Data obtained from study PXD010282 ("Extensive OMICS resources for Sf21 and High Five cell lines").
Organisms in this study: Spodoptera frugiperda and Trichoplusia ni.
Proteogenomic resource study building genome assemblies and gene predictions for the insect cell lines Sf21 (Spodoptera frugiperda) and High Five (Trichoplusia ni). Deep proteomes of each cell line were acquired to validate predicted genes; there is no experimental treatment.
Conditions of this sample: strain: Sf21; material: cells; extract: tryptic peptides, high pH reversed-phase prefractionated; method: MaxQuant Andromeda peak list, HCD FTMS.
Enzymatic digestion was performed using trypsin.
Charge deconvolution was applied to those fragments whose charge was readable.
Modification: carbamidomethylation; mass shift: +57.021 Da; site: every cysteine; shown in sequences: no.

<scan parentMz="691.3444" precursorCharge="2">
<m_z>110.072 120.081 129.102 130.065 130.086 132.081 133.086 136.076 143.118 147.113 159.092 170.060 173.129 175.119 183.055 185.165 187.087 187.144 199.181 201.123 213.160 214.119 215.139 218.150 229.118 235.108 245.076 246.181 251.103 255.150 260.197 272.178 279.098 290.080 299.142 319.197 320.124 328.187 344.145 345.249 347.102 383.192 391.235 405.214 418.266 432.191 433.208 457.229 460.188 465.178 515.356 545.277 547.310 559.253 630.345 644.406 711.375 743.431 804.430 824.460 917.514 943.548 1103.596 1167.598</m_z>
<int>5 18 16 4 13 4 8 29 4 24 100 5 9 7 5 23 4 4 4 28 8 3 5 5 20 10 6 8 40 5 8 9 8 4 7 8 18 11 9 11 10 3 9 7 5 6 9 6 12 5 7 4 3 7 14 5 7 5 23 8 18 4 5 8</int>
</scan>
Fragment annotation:
| m/z | ion |
|---|---|
| 147.113 | y_1 +K |
| 246.181 | y_2 +V |
| 345.249 | y_3 +V |
| 515.356 | y_5 +GI |
| 804.430 | y_7 +CE |
| 917.514 | y_8 +L |
| 1103.596 | y_9 +W |
| 279.098 | b_2 +DY |
| 465.178 | b_3 +W |
| 129.102 | y_1-H2O |
| 130.086 | y_1-NH3 |
| 251.103 | a_2 |
| 185.165 | int IV-CO |
| 213.160 | int IV |
| 290.080 | int CE |
| 347.102 | int CEG |
| 460.188 | int LCEG |
| 136.076 | immonium Y |
| 159.092 | immonium W |
First choice: DYWLCEGIVVK
Certainty: 99%
Alternatives: nothing close
Formula: C64H96N14O18S
Mass error: -0.4 ppm
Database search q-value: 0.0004
Neutral mass: 1380.674 Da